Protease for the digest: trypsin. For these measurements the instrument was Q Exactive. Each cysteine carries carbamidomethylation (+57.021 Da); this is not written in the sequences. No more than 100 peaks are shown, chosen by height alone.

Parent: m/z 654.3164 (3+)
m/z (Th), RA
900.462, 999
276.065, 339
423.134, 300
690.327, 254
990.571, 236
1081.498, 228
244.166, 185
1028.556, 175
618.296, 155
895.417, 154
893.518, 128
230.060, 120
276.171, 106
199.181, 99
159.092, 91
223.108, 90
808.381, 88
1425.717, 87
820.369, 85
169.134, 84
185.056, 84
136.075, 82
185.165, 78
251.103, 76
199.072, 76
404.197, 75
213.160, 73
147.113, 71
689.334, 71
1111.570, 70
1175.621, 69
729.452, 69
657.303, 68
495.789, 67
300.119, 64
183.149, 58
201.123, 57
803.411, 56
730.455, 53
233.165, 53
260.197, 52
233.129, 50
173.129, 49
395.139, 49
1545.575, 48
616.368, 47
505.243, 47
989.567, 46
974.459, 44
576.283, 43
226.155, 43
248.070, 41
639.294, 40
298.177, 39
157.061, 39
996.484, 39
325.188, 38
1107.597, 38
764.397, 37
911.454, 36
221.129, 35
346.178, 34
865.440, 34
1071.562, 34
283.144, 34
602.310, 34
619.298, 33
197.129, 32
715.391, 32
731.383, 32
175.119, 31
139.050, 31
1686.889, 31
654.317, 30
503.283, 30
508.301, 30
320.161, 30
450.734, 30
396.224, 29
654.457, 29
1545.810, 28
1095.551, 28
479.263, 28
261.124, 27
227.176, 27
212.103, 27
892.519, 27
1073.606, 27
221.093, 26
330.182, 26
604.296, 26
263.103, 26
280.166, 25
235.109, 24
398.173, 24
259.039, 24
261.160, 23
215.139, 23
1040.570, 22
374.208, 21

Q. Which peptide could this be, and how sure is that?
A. CDFISYFKPINATCPK (very strong, 99%)

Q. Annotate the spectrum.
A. imm Y 136.075, y1 147.113, y2-18 226.155, y2 244.166, a2 248.070, b2 276.065, internal PIN 325.188, a3 395.139, internal PINA 396.224, internal SYF 398.173, y3 404.197, b3 423.134, y8^2 450.734, y4 505.243, y5 576.283, prec^3 654.317, internal PINATC 657.303, y6 690.327, y7 803.411, y8 900.462, y9 1028.556, y10 1175.621, y12 1425.717
Probable co-eluting peptide: DTTPYLLNEIK, charge 2, m/z 653.85; its peaks: y2 260.197, y4 503.283, y5 616.368, y6 729.452, y7 892.519, y8 989.567